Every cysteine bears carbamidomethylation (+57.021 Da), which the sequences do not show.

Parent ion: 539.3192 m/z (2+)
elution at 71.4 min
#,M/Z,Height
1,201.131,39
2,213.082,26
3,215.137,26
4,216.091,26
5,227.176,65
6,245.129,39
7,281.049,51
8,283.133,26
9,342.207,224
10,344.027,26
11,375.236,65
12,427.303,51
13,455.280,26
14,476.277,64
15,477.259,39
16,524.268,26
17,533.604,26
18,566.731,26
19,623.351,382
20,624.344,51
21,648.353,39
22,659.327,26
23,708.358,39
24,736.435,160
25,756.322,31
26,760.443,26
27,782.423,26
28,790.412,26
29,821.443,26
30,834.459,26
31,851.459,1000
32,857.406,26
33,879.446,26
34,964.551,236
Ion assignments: 375.236 (y3) | 476.277 (y4) | 623.351 (y5) | 736.435 (y6) | 851.459 (y7) | 964.551 (y8) | 227.176 (b2) | 342.207 (b3) | 455.280 (b4) | 215.137 (int. TI)
Call: ILDIFTISR
Posterior probability: 99%
Mods: none; Calculated mass: 1076.6230 Da; Backbone bonds with an ion: 6 of 8; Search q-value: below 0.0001; Protein's organism: Oncorhynchus mykiss; Measured neutral mass: 1076.624 Da

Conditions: Origin (species): Oncorhynchus mykiss. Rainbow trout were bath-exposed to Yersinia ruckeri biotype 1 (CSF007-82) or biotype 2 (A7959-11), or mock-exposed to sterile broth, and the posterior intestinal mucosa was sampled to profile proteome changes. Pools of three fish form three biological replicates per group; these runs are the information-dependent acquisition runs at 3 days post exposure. Recorded for this sample: material: posterior intestinal mucosa; treatment: Yersinia ruckeri biotype 1 (CSF007-82) bath exposure; time: 3 days post exposure; extract: FASP tryptic digest. The protease used was trypsin. Acquired on TripleTOF 5600.